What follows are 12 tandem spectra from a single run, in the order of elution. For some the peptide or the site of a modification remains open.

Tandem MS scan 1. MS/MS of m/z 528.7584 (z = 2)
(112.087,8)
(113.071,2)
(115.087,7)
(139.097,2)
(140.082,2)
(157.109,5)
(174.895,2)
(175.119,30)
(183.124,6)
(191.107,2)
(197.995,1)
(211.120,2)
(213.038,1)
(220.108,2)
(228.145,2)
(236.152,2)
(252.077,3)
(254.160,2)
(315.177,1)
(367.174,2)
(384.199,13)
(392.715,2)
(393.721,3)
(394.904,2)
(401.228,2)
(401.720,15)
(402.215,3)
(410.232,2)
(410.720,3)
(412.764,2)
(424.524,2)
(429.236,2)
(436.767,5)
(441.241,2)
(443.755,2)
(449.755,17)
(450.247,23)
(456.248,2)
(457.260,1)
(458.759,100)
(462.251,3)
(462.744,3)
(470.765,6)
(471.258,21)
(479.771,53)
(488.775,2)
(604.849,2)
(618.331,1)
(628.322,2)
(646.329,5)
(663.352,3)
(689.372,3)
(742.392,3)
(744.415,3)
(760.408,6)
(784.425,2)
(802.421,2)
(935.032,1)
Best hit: RASS(ph)PFRR (prob. 98%)
Chemical formula: C41H70N17O14P
Explained intensity: 34%
Protein: Nucleolar and coiled-body phosphoprotein 1 (NOLC1, Q14978)
Residues whose order the peaks leave open: R1-A2, S4-R7
Matched peaks:
m/z 112.09: imm(R-NH3)
m/z 157.11: y1-H2O
m/z 175.12: y1
m/z 211.12: b2-NH3
m/z 228.15: b2
m/z 315.18: b3
m/z 384.20: b4-H3PO4
m/z 392.72: b7-H3PO4²⁺
m/z 401.23: int(PFR)
m/z 401.72: y7-H3PO4²⁺
m/z 479.77: parent-H3PO4²⁺
m/z 628.32: b6-H3PO4
m/z 784.43: b7-H3PO4
m/z 802.42: y7-H3PO4

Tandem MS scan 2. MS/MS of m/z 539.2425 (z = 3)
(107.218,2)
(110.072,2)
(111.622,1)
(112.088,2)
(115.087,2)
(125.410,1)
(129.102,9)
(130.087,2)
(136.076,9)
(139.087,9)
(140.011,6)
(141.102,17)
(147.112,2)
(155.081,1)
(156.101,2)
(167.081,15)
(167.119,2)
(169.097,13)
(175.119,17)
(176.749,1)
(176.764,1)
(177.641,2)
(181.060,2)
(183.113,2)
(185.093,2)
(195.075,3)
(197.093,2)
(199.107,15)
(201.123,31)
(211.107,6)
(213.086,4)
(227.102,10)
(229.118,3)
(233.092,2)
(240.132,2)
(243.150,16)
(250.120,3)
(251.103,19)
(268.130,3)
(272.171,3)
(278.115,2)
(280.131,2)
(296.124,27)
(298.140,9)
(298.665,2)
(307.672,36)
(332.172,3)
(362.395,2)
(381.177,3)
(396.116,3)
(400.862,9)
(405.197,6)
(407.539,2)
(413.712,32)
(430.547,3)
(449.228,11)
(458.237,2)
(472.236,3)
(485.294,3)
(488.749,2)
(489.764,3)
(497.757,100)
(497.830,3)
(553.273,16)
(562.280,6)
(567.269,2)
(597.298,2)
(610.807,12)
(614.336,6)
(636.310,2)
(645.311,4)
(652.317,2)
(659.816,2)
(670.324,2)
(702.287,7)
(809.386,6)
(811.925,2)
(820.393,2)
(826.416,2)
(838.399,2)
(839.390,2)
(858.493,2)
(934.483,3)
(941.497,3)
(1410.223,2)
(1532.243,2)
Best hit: DLS(ph)PEPAPDEGPRR (prob. 99%)
Chemical formula: C64H103N20O27P
Explained intensity: 66%
Protein: Bromo adjacent homology domain-containing 1 protein (BAHD1, Q8TBE0)
Residues whose order the peaks leave open: D1-L2, P8-D9, G11-R13
Matched peaks:
m/z 112.09: imm(R-NH3)
m/z 141.10: int(PA-CO)
m/z 155.08: int(GP)
m/z 169.10: int(PA)
m/z 175.12: y1
m/z 185.09: int(PD-CO)
m/z 199.11: int(PE-CO)
m/z 201.12: a2
m/z 211.11: b2-H2O
m/z 213.09: int(PD)
m/z 227.10: int(PE)
m/z 229.12: b2
m/z 243.15: y4²⁺
m/z 298.14: b3-H3PO4
m/z 298.67: y5-H2O²⁺
m/z 307.67: y5²⁺
m/z 381.18: int(PAPD)
m/z 396.12: b3
m/z 405.20: y7-NH3²⁺
m/z 407.54: y11³⁺
m/z 413.71: y7²⁺
m/z 449.23: y8²⁺
m/z 485.29: y4
m/z 488.75: y9-H2O²⁺
m/z 497.76: y9²⁺
m/z 553.27: y10-H2O²⁺
m/z 562.28: y10²⁺
m/z 610.81: y11²⁺
m/z 614.34: y5
m/z 645.31: y12-H3PO4²⁺
m/z 809.39: y7-NH3
m/z 826.42: y7

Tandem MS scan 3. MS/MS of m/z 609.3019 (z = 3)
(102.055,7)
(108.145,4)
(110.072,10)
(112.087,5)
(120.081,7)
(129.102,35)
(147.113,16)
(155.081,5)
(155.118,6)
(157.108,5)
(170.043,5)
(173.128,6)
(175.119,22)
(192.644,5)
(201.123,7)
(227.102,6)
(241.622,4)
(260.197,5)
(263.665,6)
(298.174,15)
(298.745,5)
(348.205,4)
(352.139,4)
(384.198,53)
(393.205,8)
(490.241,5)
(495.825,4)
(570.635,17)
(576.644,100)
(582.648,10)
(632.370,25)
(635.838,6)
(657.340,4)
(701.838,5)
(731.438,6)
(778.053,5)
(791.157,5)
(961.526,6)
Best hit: RRVNS(ph)GDTEVGSSLLR (prob. 90%)
Chemical formula: C70H125N26O29P
Explained intensity: 58%
Protein: E3 ubiquitin-protein ligase MYCBP2 (MYCBP2, O75592)
Residues whose order the peaks leave open: V3-N4, S5-D7, T8-E9, G11-L15
Matched peaks:
m/z 102.06: imm(E)
m/z 112.09: imm(R-NH3)
m/z 157.11: b2²⁺
m/z 173.13: int(SL-CO)
m/z 175.12: y1
m/z 201.12: int(SL)
m/z 263.67: b4²⁺
m/z 298.17: b5-H3PO4²⁺
m/z 384.20: b7-H3PO4²⁺
m/z 576.64: parent-H3PO4³⁺
m/z 632.37: y6
m/z 731.44: y7
m/z 961.53: y9

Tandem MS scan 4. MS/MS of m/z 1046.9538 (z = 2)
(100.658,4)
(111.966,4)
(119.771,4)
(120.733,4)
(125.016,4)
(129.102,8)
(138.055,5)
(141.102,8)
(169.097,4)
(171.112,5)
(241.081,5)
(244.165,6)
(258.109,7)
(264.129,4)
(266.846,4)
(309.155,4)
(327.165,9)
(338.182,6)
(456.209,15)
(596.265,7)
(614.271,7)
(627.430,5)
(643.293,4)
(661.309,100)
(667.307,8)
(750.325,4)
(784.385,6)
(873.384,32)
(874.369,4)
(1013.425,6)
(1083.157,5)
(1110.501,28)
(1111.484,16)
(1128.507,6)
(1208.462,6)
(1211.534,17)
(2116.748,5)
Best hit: APTQESAVTPGT(ph)PDPTC(cam)AGR (prob. 60%); APTQESAVT(ph)PGTPDPTC(cam)AGR (prob. 30%)
Positional isomers that this scan does not fully resolve.
Protein: Tumor necrosis factor receptor superfamily member 13B (TNFRSF13B, O14836)
Matched peaks (top candidate):
m/z 141.10: a2
m/z 169.10: b2
m/z 171.11: int(AV)
m/z 258.11: int(QE)
m/z 309.16: int(PTQ-H2O)
m/z 327.17: int(PTQ)
m/z 456.21: int(PTQE)
m/z 596.27: b6-H2O
m/z 614.27: b6
m/z 643.29: y6-H2O
m/z 661.31: y6
m/z 667.31: b7-H2O
m/z 784.39: b8
m/z 873.38: y8
m/z 1110.50: y11-H3PO4
m/z 1208.46: y11
m/z 1211.53: y12-H3PO4

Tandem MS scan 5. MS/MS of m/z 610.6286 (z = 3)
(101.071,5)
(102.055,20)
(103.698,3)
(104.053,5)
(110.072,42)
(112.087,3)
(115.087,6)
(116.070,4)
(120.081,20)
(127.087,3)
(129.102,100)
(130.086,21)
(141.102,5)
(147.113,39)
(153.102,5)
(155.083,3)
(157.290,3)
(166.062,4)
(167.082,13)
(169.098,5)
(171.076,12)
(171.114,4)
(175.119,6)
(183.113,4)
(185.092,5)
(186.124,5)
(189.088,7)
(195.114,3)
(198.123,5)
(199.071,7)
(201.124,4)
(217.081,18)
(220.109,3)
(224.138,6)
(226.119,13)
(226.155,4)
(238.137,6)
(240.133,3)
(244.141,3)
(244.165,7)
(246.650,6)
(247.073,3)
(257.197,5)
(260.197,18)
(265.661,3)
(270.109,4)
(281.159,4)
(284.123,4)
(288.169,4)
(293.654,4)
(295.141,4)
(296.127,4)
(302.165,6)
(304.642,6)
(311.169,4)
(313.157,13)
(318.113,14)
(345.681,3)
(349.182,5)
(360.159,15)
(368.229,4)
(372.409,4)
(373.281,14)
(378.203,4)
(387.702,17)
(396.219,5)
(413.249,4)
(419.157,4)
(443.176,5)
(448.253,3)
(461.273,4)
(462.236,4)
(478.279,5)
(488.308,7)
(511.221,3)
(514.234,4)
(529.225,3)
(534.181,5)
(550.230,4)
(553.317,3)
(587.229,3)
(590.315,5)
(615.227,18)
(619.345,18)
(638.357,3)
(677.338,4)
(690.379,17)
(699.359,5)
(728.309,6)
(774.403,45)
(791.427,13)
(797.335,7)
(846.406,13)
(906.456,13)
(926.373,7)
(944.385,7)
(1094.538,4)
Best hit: KKSS(ph)PQSTDTAMDLLK (prob. 65%); KKS(ph)SPQSTDTAMDLLK (prob. 35%)
Positional isomers that this scan does not fully resolve.
Protein: HMG domain-containing protein 4 (HMGXB4, Q9UGU5)
Matched peaks (top candidate):
m/z 101.07: imm(Q)
m/z 104.05: imm(M)
m/z 129.10: b2²⁺
m/z 130.09: y1-NH3
m/z 147.11: y1
m/z 171.08: int(ST-H2O)
m/z 189.09: int(ST)
m/z 198.12: int(PQ-CO)
m/z 199.07: int(TD-H2O)
m/z 217.08: int(TD)
m/z 226.12: int(PQ)
m/z 247.07: int(MD)
m/z 257.20: b2
m/z 260.20: y2
m/z 296.13: b5-NH3²⁺
m/z 304.64: b5²⁺
m/z 318.11: int(AMD)
m/z 360.16: b6-NH3²⁺
m/z 373.28: y3
m/z 387.70: y7-NH3²⁺
m/z 396.22: y7²⁺
m/z 413.25: b4-H3PO4
m/z 419.16: int(DTAM)
m/z 488.31: y4
m/z 511.22: b4
m/z 529.23: int(PQSTD)
m/z 619.35: y5
m/z 638.36: b6-H3PO4
m/z 690.38: y6
m/z 774.40: y7-NH3
m/z 791.43: y7
m/z 906.46: y8
m/z 1094.54: y10

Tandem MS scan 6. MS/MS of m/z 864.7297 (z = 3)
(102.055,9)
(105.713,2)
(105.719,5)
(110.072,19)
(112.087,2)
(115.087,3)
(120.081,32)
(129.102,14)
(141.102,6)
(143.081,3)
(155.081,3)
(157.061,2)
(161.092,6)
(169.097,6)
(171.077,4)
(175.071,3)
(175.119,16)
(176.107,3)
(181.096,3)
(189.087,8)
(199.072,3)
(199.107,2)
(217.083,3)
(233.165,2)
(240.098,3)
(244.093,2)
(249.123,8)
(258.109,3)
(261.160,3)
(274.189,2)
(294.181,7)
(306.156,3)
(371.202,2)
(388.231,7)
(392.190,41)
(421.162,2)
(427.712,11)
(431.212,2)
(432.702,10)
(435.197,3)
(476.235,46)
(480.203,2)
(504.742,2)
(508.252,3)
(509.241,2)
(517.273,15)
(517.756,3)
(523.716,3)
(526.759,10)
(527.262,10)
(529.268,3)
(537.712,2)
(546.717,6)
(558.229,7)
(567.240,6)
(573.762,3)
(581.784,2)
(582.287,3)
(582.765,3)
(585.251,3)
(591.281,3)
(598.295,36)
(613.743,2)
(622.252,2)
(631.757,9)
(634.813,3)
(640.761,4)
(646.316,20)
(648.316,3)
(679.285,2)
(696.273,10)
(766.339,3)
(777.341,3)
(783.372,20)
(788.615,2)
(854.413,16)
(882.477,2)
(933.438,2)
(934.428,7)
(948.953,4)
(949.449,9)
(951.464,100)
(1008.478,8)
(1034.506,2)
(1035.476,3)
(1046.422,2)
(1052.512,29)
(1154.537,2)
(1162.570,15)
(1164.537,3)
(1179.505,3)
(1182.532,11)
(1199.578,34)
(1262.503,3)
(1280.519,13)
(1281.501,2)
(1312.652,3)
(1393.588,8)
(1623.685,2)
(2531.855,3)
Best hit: TSSPRS(ph)PPSSSEIFTPAHEENVR (prob. 85%); TSS(ph)PRSPPSSSEIFTPAHEENVR (prob. 10%)
Positional isomers that this scan does not fully resolve.
Chemical formula: C106H167N32O42P
Explained intensity: 81%
Protein: Mapk-regulated corepressor-interacting protein 1 (MCRIP1, C9JLW8)
Residues whose order the peaks leave open: T1-S2, S3-R5, P7-E12
Matched peaks (top candidate):
m/z 102.06: imm(E)
m/z 110.07: imm(H)
m/z 112.09: imm(R-NH3)
m/z 120.08: imm(F)
m/z 141.10: int(PA-CO)
m/z 157.06: int(SS-H2O)
m/z 161.09: a2
m/z 169.10: int(PA)
m/z 171.08: b2-H2O
m/z 175.07: int(SS)
m/z 175.12: y1
m/z 181.10: int(TP-H2O)
m/z 189.09: b2
m/z 199.07: int(SE-H2O)
m/z 199.11: int(TP)
m/z 217.08: int(SE)
m/z 233.17: int(IF-CO)
m/z 244.09: int(EN)
m/z 249.12: int(FT)
m/z 258.11: b3-H2O
m/z 261.16: int(IF)
m/z 274.19: y2
m/z 306.16: int(PAH)
m/z 371.20: y3-NH3
m/z 388.23: y3
m/z 392.19: y6²⁺
m/z 421.16: int(PRS(ph))
m/z 427.71: y7²⁺
m/z 435.20: int(PAHE)
m/z 476.24: y8²⁺
m/z 480.20: b9-H2O²⁺
m/z 517.27: y4
m/z 517.76: y9-H2O²⁺
m/z 523.72: b10-H2O²⁺
m/z 526.76: y9²⁺
m/z 527.26: y9²⁺ 13C
m/z 529.27: b5
m/z 567.24: b11-H2O²⁺
m/z 585.25: int(PPSSSE)
m/z 591.28: y10-H2O²⁺
m/z 598.30: b6-H3PO4
m/z 631.76: b12-H2O²⁺
m/z 640.76: b12²⁺
m/z 646.32: y5
m/z 648.32: b13-H3PO4²⁺
m/z 696.27: b6
m/z 766.34: y6-NH3
m/z 783.37: y6
m/z 854.41: y7
m/z 934.43: y8-NH3
m/z 948.95: y17²⁺
m/z 951.46: y8
m/z 1034.51: y9-H2O
m/z 1035.48: y9-NH3
m/z 1046.42: b10-H2O
m/z 1052.51: y9
m/z 1182.53: b12-H3PO4
m/z 1199.58: y10
m/z 1262.50: b12-H2O
m/z 1280.52: b12
m/z 1312.65: y11
m/z 1393.59: b13

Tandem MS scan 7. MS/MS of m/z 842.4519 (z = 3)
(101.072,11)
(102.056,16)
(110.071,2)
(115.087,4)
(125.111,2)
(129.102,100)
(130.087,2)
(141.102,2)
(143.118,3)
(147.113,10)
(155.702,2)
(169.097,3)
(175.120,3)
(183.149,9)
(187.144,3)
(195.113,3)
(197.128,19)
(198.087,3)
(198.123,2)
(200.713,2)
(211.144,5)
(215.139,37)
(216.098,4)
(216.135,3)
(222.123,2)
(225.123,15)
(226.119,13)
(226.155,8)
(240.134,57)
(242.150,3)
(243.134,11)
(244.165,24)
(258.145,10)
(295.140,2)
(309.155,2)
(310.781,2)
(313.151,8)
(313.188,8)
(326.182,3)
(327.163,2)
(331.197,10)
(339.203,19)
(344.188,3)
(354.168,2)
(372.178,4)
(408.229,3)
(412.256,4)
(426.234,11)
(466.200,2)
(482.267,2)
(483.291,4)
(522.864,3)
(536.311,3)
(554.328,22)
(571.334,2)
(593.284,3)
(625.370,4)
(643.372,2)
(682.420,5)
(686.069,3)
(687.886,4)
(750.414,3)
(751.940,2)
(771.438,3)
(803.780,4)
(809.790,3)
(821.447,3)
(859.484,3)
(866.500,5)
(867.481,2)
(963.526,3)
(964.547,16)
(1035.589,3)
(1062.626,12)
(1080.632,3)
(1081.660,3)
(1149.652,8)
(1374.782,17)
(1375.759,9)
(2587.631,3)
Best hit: ELEKPIQSKPQSPVIQAAAVS(ph)PK (prob. 75%); ELEKPIQSKPQS(ph)PVIQAAAVSPK (prob. 25%)
Positional isomers that this scan does not fully resolve.
Protein: Brefeldin A-inhibited guanine nucleotide-exchange protein 2 (ARFGEF2, Q9Y6D5)
Matched peaks (top candidate):
m/z 101.07: imm(Q)
m/z 102.06: a1
m/z 129.10: y1-H2O
m/z 130.09: y1-NH3
m/z 147.11: y1
m/z 215.14: a2
m/z 225.12: b2-H2O
m/z 226.16: y2-H2O
m/z 242.15: y5-H3PO4²⁺
m/z 243.13: b2
m/z 244.17: y2
m/z 295.14: int(PQS-H2O)
m/z 313.15: int(PQS)
m/z 313.19: y3-H3PO4
m/z 339.20: int(PIQ)
m/z 344.19: a3
m/z 354.17: b3-H2O
m/z 372.18: b3
m/z 412.26: y4-H3PO4
m/z 426.23: int(PIQS)
m/z 482.27: b4-H2O
m/z 483.29: y5-H3PO4
m/z 554.33: y6-H3PO4
m/z 625.37: y7-H3PO4
m/z 687.89: y14-H3PO4²⁺
m/z 751.94: y15-H3PO4²⁺
m/z 809.79: parent-H3PO4³⁺
m/z 821.45: b7-NH3
m/z 859.48: y17-H3PO4²⁺
m/z 866.50: y9-H3PO4
m/z 964.55: b18-NH3²⁺
m/z 1035.59: b9-H2O
m/z 1062.63: y11-H3PO4
m/z 1149.65: y12-H3PO4
m/z 1374.78: y14-H3PO4

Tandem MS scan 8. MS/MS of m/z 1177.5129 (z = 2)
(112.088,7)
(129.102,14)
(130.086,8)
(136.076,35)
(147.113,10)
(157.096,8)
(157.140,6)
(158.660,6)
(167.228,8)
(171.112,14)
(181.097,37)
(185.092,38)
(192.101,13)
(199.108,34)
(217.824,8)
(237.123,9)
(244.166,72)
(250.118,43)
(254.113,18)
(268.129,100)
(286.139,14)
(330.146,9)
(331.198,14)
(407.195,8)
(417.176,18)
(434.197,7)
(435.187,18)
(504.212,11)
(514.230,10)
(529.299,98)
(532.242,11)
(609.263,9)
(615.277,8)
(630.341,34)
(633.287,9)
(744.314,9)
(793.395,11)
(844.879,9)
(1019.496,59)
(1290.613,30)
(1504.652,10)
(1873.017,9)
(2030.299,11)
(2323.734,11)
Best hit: YTPTS(ph)PSYSPSSPEYTPTSPK (prob. 55%); YTPTSPSYS(ph)PSSPEYTPTSPK (prob. 15%); YTPT(ph)SPSYSPSSPEYTPTSPK (prob. 5%); YT(ph)PTSPSYSPSSPEYTPTSPK (prob. 5%)
Positional isomers that this scan does not fully resolve.
Protein: DNA-directed RNA polymerase II subunit RPB1 (POLR2A, P24928)
Matched peaks (top candidate):
m/z 129.10: y1-H2O
m/z 130.09: y1-NH3
m/z 136.08: imm(Y)
m/z 147.11: y1
m/z 157.10: int(PS-CO)
m/z 171.11: int(TP-CO)
m/z 181.10: int(TP-H2O)
m/z 185.09: int(PS)
m/z 199.11: int(TP)
m/z 237.12: a2
m/z 244.17: y2
m/z 268.13: int(PTS-H2O)
m/z 286.14: int(PTS)
m/z 331.20: y3
m/z 435.19: int(PSYS)
m/z 529.30: y5
m/z 532.24: b5-H3PO4
m/z 630.34: y6
m/z 793.40: y7
m/z 1019.50: y9
m/z 1290.61: y12

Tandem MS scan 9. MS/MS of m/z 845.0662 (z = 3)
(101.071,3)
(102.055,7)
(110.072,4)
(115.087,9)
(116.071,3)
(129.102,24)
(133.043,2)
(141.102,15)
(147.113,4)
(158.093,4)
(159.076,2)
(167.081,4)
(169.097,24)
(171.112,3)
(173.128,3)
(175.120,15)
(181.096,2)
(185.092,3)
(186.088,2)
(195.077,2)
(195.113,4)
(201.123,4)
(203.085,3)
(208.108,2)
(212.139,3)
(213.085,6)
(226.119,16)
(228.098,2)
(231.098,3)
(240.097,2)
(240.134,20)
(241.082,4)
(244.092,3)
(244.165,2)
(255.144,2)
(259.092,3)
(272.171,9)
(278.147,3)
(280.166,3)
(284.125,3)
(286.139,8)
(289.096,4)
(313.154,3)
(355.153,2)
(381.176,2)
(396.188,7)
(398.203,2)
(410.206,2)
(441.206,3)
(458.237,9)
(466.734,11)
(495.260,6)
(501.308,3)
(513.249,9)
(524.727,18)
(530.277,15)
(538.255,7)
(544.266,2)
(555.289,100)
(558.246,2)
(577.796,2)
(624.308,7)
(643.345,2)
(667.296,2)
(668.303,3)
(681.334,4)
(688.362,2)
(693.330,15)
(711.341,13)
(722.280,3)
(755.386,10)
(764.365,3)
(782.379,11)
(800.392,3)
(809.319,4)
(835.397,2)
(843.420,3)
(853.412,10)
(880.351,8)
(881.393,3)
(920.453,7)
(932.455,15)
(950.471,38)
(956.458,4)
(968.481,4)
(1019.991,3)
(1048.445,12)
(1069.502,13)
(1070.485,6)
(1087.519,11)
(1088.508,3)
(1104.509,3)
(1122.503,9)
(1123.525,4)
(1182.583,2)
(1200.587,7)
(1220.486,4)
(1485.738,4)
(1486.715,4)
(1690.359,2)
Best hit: KLC(cam)QPQSTGSLLGDPAASS(ph)PPGER (prob. 98%)
Chemical formula: C102H170N31O40PS
Explained intensity: 69%
Protein: RNA polymerase II elongation factor ELL (ELL, P55199)
Residues whose order the peaks leave open: K1-Q4, P5-Q6, S7-S10, G13-D14, P15-A16, G22-E23
Matched peaks:
m/z 101.07: imm(Q)
m/z 102.06: imm(E)
m/z 133.04: imm(C(cam))
m/z 141.10: int(PA-CO)
m/z 158.09: y1-NH3
m/z 159.08: int(TG)
m/z 169.10: int(PA)
m/z 171.11: int(LG)
m/z 173.13: int(SL-CO)
m/z 175.12: y1
m/z 181.10: y3²⁺
m/z 185.09: int(DP-CO)
m/z 195.11: int(PP)
m/z 201.12: int(SL)
m/z 213.09: int(DP)
m/z 226.12: int(QP)
m/z 240.13: int(PAA)
m/z 278.15: y5²⁺
m/z 284.13: int(DPA)
m/z 286.14: int(LGD)
m/z 289.10: int(C(cam)Q)
m/z 381.18: int(PPGE)
m/z 441.21: y4-NH3
m/z 458.24: y4
m/z 513.25: b4-NH3
m/z 524.73: y10²⁺
m/z 530.28: b4
m/z 538.26: y5-NH3
m/z 544.27: b10²⁺
m/z 555.29: y5
m/z 624.31: y6-H3PO4
m/z 667.30: y13²⁺
m/z 711.34: y7-H3PO4
m/z 722.28: y6
m/z 755.39: b6
m/z 782.38: y8-H3PO4
m/z 809.32: y7
m/z 853.41: y9-H3PO4
m/z 880.35: y8
m/z 881.39: y18-NH3²⁺
m/z 950.47: y10-H3PO4
m/z 1048.45: y10
m/z 1069.50: b10-H2O
m/z 1070.49: b10-NH3
m/z 1087.52: b10
m/z 1122.50: y12-H3PO4
m/z 1182.58: b11-H2O
m/z 1200.59: b11
m/z 1220.49: y12
m/z 1485.74: b14

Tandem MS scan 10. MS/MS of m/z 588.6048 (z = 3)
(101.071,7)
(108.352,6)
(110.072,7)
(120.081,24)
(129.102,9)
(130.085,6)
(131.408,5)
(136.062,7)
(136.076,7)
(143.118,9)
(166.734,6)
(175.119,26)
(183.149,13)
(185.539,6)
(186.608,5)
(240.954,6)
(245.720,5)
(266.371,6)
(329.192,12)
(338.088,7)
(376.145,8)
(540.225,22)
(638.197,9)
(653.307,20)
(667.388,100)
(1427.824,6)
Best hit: MS(ph)PNQLC(cam)SVPLQPGR (prob. 90%)
Chemical formula: C70H119N22O25PS2
Explained intensity: 57%
Protein: Isoform 4 of Protein PAT1 homolog 1 (PATL1, Q86TB9-4)
Residues whose order the peaks leave open: M1-Q5, L6-V9, P10-Q12, P13-G14
Matched peaks:
m/z 101.07: imm(Q)
m/z 175.12: y1
m/z 329.19: y3
m/z 540.23: b5-H3PO4
m/z 638.20: b5
m/z 653.31: b6-H3PO4
m/z 667.39: y6

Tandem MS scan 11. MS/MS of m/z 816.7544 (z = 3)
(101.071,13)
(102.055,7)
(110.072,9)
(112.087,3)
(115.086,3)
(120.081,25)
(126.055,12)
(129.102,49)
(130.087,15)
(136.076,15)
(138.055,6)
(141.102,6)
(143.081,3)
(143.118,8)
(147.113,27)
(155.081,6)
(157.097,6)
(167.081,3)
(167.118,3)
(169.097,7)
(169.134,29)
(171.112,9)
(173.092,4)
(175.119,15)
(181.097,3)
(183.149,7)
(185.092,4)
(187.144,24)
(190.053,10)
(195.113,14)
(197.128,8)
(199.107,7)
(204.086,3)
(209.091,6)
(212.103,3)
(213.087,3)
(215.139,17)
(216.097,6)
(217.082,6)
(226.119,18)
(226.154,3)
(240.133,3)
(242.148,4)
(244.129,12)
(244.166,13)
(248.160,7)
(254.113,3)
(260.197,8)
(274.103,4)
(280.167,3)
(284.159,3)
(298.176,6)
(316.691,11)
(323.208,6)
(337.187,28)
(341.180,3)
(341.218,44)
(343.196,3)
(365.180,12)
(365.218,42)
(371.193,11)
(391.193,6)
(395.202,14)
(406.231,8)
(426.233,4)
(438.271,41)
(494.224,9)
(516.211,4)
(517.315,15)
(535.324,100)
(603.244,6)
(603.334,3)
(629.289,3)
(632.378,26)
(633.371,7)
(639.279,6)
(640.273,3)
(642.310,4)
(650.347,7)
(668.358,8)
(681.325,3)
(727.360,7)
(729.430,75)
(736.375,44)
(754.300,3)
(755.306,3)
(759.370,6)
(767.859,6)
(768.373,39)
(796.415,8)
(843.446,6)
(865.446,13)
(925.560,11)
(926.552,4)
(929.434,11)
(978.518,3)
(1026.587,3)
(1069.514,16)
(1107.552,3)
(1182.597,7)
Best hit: TLSS(ph)PSLQTDGIAATPVPPPPPPK (prob. 45%); TLSSPSLQTDGIAAT(ph)PVPPPPPPK (prob. 20%); TLS(ph)SPSLQTDGIAATPVPPPPPPK (prob. 15%); TLSSPS(ph)LQTDGIAATPVPPPPPPK (prob. 15%)
Positional isomers that this scan does not fully resolve.
Protein: Dedicator of cytokinesis protein 5 (DOCK5, Q9H7D0)
Matched peaks (top candidate):
m/z 101.07: imm(Q)
m/z 115.09: int(AA-CO)
m/z 129.10: y1-H2O
m/z 130.09: y1-NH3
m/z 143.08: int(AA)
m/z 147.11: y1
m/z 155.08: int(AT-H2O)
m/z 157.10: int(PS-CO)
m/z 167.08: int(PS-H2O)
m/z 167.12: int(PP-CO)
m/z 171.11: y3²⁺
m/z 173.09: int(AT)
m/z 181.10: int(TP-H2O)
m/z 185.09: int(PS)
m/z 187.14: a2
m/z 195.11: int(PP)
m/z 197.13: b2-H2O
m/z 199.11: int(TP)
m/z 215.14: b2
m/z 217.08: int(TD)
m/z 226.12: int(AAT-H2O)
m/z 226.15: y2-H2O
m/z 242.15: int(LQ)
m/z 244.13: int(AAT)
m/z 244.17: y2
m/z 274.10: int(TDG)
m/z 280.17: int(PSL-H2O)
m/z 284.16: b3-H2O
m/z 298.18: int(PSL)
m/z 316.69: y6²⁺
m/z 323.21: y3-H2O
m/z 341.18: int(AATP)
m/z 341.22: y3
m/z 343.20: int(LQT)
m/z 365.22: y7²⁺
m/z 371.19: b4-H3PO4
m/z 426.23: int(PSLQ)
m/z 438.27: y4
m/z 535.32: y5
m/z 632.38: y6
m/z 642.31: int(PSLQTD)
m/z 668.36: b7-H3PO4
m/z 729.43: y7
m/z 796.42: b8-H3PO4
m/z 1069.51: b11-H3PO4
m/z 1182.60: b12-H3PO4

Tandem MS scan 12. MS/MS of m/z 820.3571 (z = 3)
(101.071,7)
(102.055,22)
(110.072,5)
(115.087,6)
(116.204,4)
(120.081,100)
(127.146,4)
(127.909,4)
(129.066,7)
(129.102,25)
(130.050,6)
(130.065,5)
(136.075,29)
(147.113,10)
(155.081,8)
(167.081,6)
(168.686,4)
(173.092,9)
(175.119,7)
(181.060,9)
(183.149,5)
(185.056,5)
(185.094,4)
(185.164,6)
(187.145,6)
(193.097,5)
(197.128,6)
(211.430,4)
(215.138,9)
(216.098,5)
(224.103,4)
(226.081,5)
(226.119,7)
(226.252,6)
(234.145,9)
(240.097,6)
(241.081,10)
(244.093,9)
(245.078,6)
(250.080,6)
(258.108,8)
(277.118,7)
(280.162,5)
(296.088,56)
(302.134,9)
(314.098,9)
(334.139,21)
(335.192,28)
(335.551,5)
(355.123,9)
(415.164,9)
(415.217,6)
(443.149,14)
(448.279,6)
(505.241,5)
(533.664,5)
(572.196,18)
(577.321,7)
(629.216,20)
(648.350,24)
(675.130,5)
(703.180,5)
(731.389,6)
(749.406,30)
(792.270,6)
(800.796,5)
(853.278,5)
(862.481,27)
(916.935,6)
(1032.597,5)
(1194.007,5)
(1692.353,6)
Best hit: (ac)-SS(ph)DFEGYEQDFAVLTAEITSK (prob. 50%); (ac)-SSDFEGY(ph)EQDFAVLTAEITSK (prob. 35%); (ac)-S(ph)SDFEGYEQDFAVLTAEITSK (prob. 15%)
Positional isomers that this scan does not fully resolve.
Protein: Vesicle transport through interaction with t-SNAREs homolog 1A (VTI1A, Q96AJ9)
Matched peaks (top candidate):
m/z 101.07: imm(Q)
m/z 102.06: a1
m/z 120.08: imm(F)
m/z 129.10: y1-H2O
m/z 130.05: b1
m/z 136.08: imm(Y)
m/z 147.11: y1
m/z 155.08: int(TA-H2O)
m/z 173.09: int(TA)
m/z 187.15: int(LT-CO)
m/z 197.13: int(LT-H2O)
m/z 215.14: int(LT)
m/z 216.10: int(QD-CO)
m/z 234.15: y2
m/z 240.10: int(EQ-H2O)
m/z 244.09: int(QD)
m/z 258.11: int(EQ)
m/z 277.12: int(FE)
m/z 280.16: y5-H2O²⁺
m/z 302.13: int(TAE)
m/z 314.10: b3-H3PO4
m/z 334.14: int(FEG)
m/z 335.19: y3
m/z 415.22: int(LTAE)
m/z 448.28: y4
m/z 577.32: y5
m/z 648.35: y6
m/z 731.39: y7-H2O
m/z 749.41: y7
m/z 862.48: y8
m/z 1032.60: y10

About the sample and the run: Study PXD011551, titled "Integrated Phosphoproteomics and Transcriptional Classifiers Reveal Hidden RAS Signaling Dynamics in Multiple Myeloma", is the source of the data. The sample is from Homo sapiens. Recorded for this sample: health: multiple myeloma; strain: MM.1S; extract: phosphopeptide enrichment (Fe3+-IMAC). Proteins were proteolysed with trypsin. Spectra were recorded on Q Exactive Plus using HCD fragmentation.